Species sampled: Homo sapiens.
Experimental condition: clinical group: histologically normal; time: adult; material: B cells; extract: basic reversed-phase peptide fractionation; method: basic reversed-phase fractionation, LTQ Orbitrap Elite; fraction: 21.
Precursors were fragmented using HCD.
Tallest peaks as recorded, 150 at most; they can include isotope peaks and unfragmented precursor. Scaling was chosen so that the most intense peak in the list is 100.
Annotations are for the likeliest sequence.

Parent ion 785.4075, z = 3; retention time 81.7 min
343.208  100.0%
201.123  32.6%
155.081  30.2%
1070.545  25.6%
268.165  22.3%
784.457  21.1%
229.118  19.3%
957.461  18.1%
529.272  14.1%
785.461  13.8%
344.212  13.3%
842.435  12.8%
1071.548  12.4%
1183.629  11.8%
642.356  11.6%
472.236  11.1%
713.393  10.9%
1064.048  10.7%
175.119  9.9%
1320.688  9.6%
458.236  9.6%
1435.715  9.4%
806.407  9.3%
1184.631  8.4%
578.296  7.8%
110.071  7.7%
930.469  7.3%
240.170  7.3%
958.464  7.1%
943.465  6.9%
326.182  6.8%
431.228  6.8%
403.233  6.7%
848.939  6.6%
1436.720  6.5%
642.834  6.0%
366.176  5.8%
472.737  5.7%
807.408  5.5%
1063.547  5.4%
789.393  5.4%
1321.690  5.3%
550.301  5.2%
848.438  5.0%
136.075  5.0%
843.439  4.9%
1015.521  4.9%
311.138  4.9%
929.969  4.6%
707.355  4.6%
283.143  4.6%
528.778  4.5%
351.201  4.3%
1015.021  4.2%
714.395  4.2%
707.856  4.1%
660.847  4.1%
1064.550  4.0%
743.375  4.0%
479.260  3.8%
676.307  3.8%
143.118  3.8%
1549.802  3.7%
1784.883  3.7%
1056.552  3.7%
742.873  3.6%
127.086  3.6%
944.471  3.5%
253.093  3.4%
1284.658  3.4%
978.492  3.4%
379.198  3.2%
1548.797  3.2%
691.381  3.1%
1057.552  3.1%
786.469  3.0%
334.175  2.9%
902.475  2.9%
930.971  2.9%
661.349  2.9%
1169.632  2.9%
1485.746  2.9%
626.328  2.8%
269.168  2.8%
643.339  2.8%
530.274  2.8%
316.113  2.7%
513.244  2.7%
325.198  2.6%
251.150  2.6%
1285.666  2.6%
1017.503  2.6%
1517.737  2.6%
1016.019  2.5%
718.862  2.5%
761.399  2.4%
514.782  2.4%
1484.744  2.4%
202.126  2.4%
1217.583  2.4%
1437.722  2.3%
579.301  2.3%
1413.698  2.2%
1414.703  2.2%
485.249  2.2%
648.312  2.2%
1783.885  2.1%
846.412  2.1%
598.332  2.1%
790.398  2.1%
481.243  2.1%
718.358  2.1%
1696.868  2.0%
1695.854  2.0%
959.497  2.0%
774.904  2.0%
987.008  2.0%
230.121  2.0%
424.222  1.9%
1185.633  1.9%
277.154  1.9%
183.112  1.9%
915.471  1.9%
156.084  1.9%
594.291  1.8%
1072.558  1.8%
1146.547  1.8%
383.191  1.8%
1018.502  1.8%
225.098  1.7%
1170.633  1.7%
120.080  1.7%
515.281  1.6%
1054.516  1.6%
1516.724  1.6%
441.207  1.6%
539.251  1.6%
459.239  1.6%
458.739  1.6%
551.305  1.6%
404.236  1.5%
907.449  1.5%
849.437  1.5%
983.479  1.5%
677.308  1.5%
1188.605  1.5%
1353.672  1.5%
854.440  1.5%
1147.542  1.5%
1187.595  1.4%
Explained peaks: 175.119 -> y1 | 343.208 -> y3 | 458.236 -> y4 | 529.272 -> y5 | 642.356 -> y6 | 713.393 -> y7 | 842.435 -> y8 | 957.461 -> y9 | 1070.545 -> y10 | 1183.629 -> y11 | 1320.688 -> y12 | 660.847 -> y12^2+ | 1435.715 -> y13 | 718.358 -> y13^2+ | 1548.797 -> y14 | 774.904 -> y14^2+ | 1695.854 -> y15 | 848.438 -> y15^2+ | 929.969 -> y16^2+ | 1015.021 -> y18^2+ | 1063.547 -> y19^2+ | 229.118 -> b2 | 383.191 -> b4 | 806.407 -> b7 | 1284.658 -> b11 | 642.834 -> b11^2+ | 325.198 -> y3-18 | 326.182 -> y3-17 | 441.207 -> y4-17 | 201.123 -> a2 | 127.086 -> int. PG-28 | 155.081 -> int. PG | 225.098 -> int. DH-28 | 251.150 -> int. HL | 253.093 -> int. DH | 268.165 -> int. PGI | 277.154 -> int. IY | 283.143 -> int. YF-28 | 311.138 -> int. YF | 316.113 -> int. DEA | 334.175 -> int. GIY | 366.176 -> int. IDH | 424.222 -> int. IYF | 431.228 -> int. PGIY | 479.260 -> int. IDHL | 481.243 -> int. GIYF | 513.244 -> int. FIDH | 539.251 -> int. YFID | 578.296 -> int. PGIYF | 691.381 -> int. PGIYFI | 110.071 -> Imm-H | 120.080 -> Imm-F | 136.075 -> Imm-Y | 156.084 -> int. PG M+1 | 202.126 -> a2 M+1 | 230.121 -> b2 M+1 | 269.168 -> int. PGI M+1 | 344.212 -> y3 M+1 | 459.239 -> y4 M+1 | 530.274 -> y5 M+1 | 579.301 -> int. PGIYF M+1 | 643.339 -> b11^2+ M+1 | 661.349 -> y12^2+ M+1 | 714.395 -> y7 M+1 | 718.862 -> y13^2+ M+1 | 807.408 -> b7 M+1 | 843.439 -> y8 M+1 | 848.939 -> y15^2+ M+1 | 849.437 -> y15^2+ M+2 | 930.469 -> y16^2+ M+1 | 930.971 -> y16^2+ M+2 | 958.464 -> y9 M+1 | 1015.521 -> y18^2+ M+1 | 1016.019 -> y18^2+ M+2 | 1064.048 -> y19^2+ M+1 | 1064.550 -> y19^2+ M+2 | 1071.548 -> y10 M+1 | 1072.558 -> y10 M+2 | 1184.631 -> y11 M+1 | 1185.633 -> y11 M+2 | 1285.666 -> b11 M+1 | 1321.690 -> y12 M+1 | 1436.720 -> y13 M+1 | 1437.722 -> y13 M+2 | 1549.802 -> y14 M+1 | 1696.868 -> y15 M+1
Call: VEPGIYFIDHLLDEALADPAR - 0.99
PTMs: none; Explained intensity: 74%; Bond coverage: 18 of 20; Precursor neutral mass: 2353.201 Da